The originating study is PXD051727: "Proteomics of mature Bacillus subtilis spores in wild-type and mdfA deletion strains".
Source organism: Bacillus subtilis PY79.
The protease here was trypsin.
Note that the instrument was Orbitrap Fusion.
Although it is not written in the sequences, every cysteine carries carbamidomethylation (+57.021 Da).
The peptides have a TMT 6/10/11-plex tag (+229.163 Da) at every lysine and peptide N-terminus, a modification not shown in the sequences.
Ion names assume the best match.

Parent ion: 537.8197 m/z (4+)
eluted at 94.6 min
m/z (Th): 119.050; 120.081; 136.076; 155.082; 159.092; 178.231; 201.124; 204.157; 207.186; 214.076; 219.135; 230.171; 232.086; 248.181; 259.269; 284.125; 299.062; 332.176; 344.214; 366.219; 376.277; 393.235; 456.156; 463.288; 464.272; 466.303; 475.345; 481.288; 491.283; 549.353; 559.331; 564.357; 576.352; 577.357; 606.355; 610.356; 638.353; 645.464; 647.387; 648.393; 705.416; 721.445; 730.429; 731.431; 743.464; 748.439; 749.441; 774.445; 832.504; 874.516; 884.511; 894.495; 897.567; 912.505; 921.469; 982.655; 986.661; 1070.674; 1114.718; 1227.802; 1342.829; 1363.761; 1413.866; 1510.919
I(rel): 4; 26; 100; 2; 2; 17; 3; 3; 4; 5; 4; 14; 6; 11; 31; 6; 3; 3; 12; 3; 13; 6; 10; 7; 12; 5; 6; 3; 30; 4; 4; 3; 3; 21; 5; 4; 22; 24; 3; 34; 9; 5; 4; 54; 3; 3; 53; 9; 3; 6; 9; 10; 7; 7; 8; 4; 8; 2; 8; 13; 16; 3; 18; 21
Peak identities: 376.277 is y1; 645.464 is y3; 986.661 is y6; 1114.718 is y7; 1227.802 is y8; 1342.829 is y9; 1413.866 is y10; 1510.919 is y11; 344.214 is b1; 491.283 is b2; 638.353 is b3; 921.469 is b6; 743.464 is y4-NH3; 549.353 is y7-NH3^2+; 463.288 is a2; 610.356 is a3; 284.125 is internal PAD; 120.081 is imm F; 230.171 is cleaved tag
Match: NFFPADLQLIDLRK
Posterior probability: 0.99
Chemical formula: C95[13C]8H164N22[15N]2O25 | Calculated monoisotopic mass: 2147.2509 Da | Mass error: -0.5 ppm | Share of listed intensity explained: 34% | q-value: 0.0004 | Taxon: Bacillus subtilis